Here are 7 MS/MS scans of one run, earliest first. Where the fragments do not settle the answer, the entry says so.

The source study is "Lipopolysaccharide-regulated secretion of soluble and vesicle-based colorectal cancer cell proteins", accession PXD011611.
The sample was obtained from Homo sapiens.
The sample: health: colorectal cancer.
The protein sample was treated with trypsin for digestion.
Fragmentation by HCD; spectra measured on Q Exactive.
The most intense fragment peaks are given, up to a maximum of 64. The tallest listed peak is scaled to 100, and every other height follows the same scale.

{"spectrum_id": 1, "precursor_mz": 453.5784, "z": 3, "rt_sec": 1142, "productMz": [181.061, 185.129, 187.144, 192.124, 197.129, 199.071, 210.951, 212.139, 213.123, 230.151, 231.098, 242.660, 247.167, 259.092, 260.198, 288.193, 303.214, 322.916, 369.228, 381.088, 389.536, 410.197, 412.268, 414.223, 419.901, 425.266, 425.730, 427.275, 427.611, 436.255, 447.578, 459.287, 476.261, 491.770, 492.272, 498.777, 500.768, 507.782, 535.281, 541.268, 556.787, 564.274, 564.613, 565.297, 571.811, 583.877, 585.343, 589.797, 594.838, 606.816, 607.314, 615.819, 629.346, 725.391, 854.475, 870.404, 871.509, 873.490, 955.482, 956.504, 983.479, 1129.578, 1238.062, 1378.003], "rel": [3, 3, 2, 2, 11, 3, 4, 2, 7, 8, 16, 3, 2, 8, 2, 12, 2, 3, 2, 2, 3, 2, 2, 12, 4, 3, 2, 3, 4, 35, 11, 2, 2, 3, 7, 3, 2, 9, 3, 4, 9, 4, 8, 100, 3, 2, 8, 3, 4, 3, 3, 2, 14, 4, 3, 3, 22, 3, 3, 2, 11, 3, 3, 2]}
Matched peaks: y2 +LK at 260.198; y7 at 871.509; y7++ at 436.255; y8++ +E[+14.0157] at 507.782; y9 +D at 1129.578; y9++ at 565.297; y10++ +K at 629.346; y10+++ at 419.901; b2 +TK at 230.151; b10++ at 606.816; y7-NH3 at 854.475; y8-H2O++ at 498.777; y9-NH3++ at 556.787; b2-H2O at 212.139; b2-NH3 at 213.123; b9-H2O++ at 541.268; precursor-H2O+++ at 447.578; int(ET) at 231.098; int(DE[+14.0157]) at 259.092; b10++ 13C at 607.314
Top hit: TKDE[+14.0157]PQRETLK
Assignment confidence: 85%
Competing matches: something else (15%)
Elemental formula: C57H99N17O21 | Precursor error: -5.0 ppm | Organism: Homo sapiens

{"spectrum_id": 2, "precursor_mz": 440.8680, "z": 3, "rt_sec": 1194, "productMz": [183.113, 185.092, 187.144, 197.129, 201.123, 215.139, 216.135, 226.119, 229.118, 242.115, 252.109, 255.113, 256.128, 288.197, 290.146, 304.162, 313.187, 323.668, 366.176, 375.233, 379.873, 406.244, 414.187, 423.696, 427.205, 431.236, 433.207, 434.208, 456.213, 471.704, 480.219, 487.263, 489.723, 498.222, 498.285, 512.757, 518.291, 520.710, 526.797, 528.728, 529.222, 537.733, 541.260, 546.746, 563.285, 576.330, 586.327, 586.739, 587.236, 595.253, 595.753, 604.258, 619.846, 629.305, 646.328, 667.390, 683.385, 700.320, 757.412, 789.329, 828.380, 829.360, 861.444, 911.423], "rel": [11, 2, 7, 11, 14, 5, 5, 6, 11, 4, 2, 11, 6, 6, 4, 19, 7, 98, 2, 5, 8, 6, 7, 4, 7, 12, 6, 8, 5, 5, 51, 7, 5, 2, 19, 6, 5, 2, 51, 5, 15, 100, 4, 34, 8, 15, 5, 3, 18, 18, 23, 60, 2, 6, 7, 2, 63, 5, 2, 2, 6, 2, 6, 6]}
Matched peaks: y2 +ER at 304.162; y3 +E at 433.207; y5 +GR at 646.328; y5++ at 323.668; y7++ +NW[+31.9898] at 489.723; y8++ +N at 546.746; y9++ +D at 604.258; b2 +LD at 229.118; y5-NH3 at 629.305; y6-H2O++ at 423.696; y9-H2O++ at 595.253; a2 at 201.123; y9-H2O++ 13C at 595.753
Top hit: LDNNW[+31.9898]GREER
Assignment confidence: 90%
Elemental formula: C53H81N19O21 | Precursor error: -2.5 ppm | Organism: Homo sapiens

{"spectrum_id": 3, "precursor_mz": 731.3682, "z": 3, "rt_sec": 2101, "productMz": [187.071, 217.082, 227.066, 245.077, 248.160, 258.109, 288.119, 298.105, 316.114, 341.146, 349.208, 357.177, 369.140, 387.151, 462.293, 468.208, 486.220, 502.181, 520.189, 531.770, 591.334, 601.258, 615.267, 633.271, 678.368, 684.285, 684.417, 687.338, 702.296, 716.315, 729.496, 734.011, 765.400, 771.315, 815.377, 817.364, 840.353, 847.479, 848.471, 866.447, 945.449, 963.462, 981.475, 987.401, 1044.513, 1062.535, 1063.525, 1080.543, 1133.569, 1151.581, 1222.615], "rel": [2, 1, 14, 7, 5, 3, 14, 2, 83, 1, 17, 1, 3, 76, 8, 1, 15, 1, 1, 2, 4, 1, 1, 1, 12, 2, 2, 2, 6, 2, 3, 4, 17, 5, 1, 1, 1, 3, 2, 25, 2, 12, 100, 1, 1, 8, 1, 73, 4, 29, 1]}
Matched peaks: y6 at 684.417; y7 +Y at 847.479; b9 at 945.449
Top hit: AVSEKEVDSGN[+0.9840]DIYGNPIKR
Assignment confidence: 35%
Competing matches: AVSEKEVDSGNDIYGNPIKR picked at isotope +1 (20%); something else (45%)

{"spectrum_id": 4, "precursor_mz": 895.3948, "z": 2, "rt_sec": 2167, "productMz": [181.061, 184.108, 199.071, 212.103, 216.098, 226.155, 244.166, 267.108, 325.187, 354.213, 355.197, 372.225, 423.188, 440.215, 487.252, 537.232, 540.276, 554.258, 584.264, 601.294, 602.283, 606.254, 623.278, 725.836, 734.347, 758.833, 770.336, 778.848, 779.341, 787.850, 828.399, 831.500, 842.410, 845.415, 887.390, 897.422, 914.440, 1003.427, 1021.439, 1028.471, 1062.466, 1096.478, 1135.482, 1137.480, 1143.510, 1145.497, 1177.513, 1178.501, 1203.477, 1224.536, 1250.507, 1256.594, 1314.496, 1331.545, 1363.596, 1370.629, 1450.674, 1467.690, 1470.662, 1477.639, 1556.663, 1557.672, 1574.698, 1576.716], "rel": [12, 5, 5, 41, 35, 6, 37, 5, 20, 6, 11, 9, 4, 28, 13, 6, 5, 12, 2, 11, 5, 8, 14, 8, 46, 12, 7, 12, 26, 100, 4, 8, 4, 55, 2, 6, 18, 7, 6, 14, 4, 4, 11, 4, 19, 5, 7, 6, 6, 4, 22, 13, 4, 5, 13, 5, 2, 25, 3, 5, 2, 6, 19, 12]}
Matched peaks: y2 +PK at 244.166; y3 +Q at 372.225; y4 +D at 487.252; y5 +N at 601.294; y8 +C[+57.0215]P[+15.9949]F at 1021.439; y9 +N at 1135.482; y10 +D at 1250.507; y11 +L at 1363.596; y12 +N at 1477.639; y13 +P at 1574.698; y13++ at 787.850; b2 +SQ at 216.098; b5 +PNL at 540.276; y2-H2O at 226.155; y3-H2O at 354.213; y3-NH3 at 355.197; y5-NH3 at 584.264; y8-H2O at 1003.427; y13-NH3 at 1557.672; y13-H2O++ at 778.848; y13-NH3++ at 779.341; b2-NH3 at 199.071; int(PN-CO) at 184.108; int(PN) at 212.103; int(PNL) at 325.187; int(PNLD) at 440.215; int(PNLDN) at 554.258
Top hit: SQPNLDNC[+57.0215]P[+15.9949]FNDQPK
Assignment confidence: 55%
Competing matches: something else (45%)

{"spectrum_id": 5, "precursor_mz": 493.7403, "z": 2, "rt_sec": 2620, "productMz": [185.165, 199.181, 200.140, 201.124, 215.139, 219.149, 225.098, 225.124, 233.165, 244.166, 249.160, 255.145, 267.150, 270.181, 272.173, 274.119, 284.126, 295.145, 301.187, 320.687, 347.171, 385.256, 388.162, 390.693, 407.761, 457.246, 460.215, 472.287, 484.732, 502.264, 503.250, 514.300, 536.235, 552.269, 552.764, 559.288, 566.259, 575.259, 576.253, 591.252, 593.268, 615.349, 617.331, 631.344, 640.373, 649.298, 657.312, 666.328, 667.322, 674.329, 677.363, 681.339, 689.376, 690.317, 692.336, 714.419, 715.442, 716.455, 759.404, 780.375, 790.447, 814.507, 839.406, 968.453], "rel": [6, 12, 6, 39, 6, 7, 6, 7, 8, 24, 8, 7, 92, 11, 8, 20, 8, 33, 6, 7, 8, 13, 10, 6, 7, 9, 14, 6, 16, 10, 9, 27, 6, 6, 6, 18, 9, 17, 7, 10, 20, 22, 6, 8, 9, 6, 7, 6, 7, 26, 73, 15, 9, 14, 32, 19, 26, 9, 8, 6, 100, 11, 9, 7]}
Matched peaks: -
Top hit: not identified

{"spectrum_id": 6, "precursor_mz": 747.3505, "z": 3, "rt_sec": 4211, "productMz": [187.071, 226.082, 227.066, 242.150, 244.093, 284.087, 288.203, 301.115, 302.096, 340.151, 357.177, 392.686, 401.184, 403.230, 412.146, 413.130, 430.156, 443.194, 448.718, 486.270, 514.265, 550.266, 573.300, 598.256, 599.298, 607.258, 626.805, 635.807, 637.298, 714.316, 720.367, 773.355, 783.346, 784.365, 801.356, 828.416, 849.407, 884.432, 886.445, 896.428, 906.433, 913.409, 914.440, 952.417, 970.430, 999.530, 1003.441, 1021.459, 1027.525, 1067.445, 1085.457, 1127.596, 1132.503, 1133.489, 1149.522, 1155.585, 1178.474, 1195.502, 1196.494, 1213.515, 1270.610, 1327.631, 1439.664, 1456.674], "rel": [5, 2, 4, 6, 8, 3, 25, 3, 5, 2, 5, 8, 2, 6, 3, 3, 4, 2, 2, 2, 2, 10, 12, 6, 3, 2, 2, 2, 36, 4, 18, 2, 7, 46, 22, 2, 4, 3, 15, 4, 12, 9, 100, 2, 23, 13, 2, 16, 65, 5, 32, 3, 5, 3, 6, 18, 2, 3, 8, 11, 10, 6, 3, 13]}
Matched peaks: y2 +LR at 288.203; y3 +D at 403.230; y4 +M[+15.9949] at 550.266; y5 +S at 637.298; y6 +F at 784.365; y6++ at 392.686; y7 +E at 913.409; y8 +G at 970.430; y9 +D at 1085.457; y10 +Q at 1213.515; y10++ at 607.258; b4 at 443.194; b5 +R at 599.298; b7 +DS at 801.356; b7++ at 401.184; b8 +L at 914.440; b9 +L at 1027.525; b9++ at 514.265; b10 +Q at 1155.585; b11 +D at 1270.610; b11++ at 635.807; b12 +G at 1327.631; b13 +E at 1456.674; y4-CH4SO at 486.270; y5-CH4SO at 573.300; y6-CH4SO at 720.367; y7-CH4SO at 849.407; y8-CH4SO at 906.433; y8-H2O at 952.417; y9-CH4SO at 1021.459; y9-H2O at 1067.445; y10-CH4SO at 1149.522; y10-H2O at 1195.502; y10-NH3 at 1196.494; y10-H2O++ at 598.256; b7-H2O at 783.346; b8-H2O at 896.428; b8-H2O++ at 448.718; b11-H2O++ at 626.805; a8 at 886.445; a9 at 999.530; int(GE) at 187.071; int(LQ) at 242.150; int(QD) at 244.093; int(DGE-H2O) at 284.087; int(QDG) at 301.115; int(DGE) at 302.096; int(LQD) at 357.177; int(QDGE) at 430.156
Top hit: C[+39.9949]SVIRDSLLQDGEFSM[+15.9949]DLR
Assignment confidence: 70%
Competing matches: something else (30%)

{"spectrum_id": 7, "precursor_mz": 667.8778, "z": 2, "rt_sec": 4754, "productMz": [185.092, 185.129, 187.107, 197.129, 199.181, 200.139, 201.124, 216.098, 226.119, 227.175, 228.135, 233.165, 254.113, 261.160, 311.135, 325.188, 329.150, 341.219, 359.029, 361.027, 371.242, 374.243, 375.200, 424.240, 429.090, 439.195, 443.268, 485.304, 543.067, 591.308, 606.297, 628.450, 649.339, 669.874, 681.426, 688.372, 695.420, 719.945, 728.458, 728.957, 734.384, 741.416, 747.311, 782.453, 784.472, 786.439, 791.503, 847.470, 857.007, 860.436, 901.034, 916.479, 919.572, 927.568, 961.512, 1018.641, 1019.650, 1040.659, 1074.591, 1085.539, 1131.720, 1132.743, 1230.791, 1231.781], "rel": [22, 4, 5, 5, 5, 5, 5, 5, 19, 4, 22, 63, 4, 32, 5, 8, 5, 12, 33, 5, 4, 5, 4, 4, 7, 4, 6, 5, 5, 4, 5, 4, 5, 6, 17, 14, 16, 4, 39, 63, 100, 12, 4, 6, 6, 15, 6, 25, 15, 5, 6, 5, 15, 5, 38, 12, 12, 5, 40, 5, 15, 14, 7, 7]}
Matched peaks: y6 at 734.384; y7 +L at 847.470; y7++ at 424.240; y8 +N at 961.512; y9 +L at 1074.591; b2 +FI at 261.160; b3 +L at 374.243; b7-NH3 at 782.453; a2 at 233.165; int(NLP) at 325.188; int(ILN) at 341.219
Top hit: FILNLPTFS[+27.9949]VR
Assignment confidence: 25%
Competing matches: FILNLPT[+27.9949]FSVR (10%); something else (65%)